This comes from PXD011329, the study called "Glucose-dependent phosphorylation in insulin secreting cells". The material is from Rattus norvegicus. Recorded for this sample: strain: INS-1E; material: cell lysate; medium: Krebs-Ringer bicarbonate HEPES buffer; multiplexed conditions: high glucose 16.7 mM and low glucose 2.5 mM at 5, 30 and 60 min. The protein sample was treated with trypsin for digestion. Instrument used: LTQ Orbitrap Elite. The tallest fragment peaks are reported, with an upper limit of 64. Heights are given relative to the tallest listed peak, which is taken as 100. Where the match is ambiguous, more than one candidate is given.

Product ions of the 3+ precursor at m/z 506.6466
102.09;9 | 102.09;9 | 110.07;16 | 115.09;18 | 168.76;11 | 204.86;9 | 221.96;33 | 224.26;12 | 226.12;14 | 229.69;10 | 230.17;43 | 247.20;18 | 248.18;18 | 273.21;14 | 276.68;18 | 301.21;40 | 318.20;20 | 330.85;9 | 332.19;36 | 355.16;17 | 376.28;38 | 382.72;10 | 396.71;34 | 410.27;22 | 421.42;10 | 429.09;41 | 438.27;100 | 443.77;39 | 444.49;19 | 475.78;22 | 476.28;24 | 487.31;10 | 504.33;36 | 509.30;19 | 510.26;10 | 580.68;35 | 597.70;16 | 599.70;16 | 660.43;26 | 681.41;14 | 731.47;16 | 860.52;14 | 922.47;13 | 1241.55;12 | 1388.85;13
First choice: (tmt)-AMILAERQK(tmt)
Conf.: firm, 99%
Alternatives: none found
Mods: a TMT 6/10/11-plex tag on the N-terminus and a TMT 6/10/11-plex tag on K9; Formula: C61[13C]8H122N16[15N]2O17S; Precursor mass error: +1.0 ppm; Matched intensity: 22%; Cleavages seen: 5 of 8; Precursor neutral mass: 1516.918 Da
Fragment assignments: cleaved tag 230.17, b1 301.21, y1 376.28, y2 504.33, y3 660.43, y5 860.52, a1 273.21